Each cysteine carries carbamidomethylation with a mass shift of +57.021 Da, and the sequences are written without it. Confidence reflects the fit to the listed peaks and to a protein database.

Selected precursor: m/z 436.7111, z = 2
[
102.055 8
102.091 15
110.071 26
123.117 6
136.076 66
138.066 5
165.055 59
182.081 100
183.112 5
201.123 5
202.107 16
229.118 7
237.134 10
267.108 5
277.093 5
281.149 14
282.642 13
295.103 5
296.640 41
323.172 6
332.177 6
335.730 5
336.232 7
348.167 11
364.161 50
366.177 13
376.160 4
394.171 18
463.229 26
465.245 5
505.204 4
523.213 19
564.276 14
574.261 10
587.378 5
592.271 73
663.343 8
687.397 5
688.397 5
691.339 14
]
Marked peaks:
| m/z | ion |
|---|---|
| 182.081 | y(1) +Y |
| 281.149 | y(2) +V |
| 364.161 | b(3) +PEH |
| 463.229 | b(4) +V |
| 592.271 | b(5) +E |
| 296.640 | b(5) 2+ |
| 691.339 | b(6) +V |
| 574.261 | b(5)-H2O |
| 564.276 | a(5) |
| 663.343 | a(6) |
| 201.123 | internal VE-CO |
| 229.118 | internal VE |
| 237.134 | internal HV |
| 267.108 | internal EH |
| 348.167 | internal EHV-H2O |
| 366.177 | internal EHV |
| 465.245 | internal HVEV |
| 102.055 | immonium E |
| 110.071 | immonium H |
| 136.076 | immonium Y |
Possible identities: {"PEHVEVY": "98%"}
Mods: none | Monoisotopic mass: 871.4076 Da | Mass error: +0.1 ppm | Backbone bonds with an ion: 4 of 6 | Protein match: Protamine-2 (PRM2, P04554) | Taxon: Homo sapiens | Precursor neutral mass: 871.408 Da | Cleavage: one end was not made by the enzyme | Order taken from the database: P1-H3

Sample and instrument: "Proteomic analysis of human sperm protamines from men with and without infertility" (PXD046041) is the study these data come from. Sampled organism(s): Homo sapiens. Experimental condition: material: sperm; extract: acid-extracted protamines, gel bands of protamine 1 and 2. Protein digestion was performed with chymotrypsin. Data acquired on Orbitrap Fusion Lumos.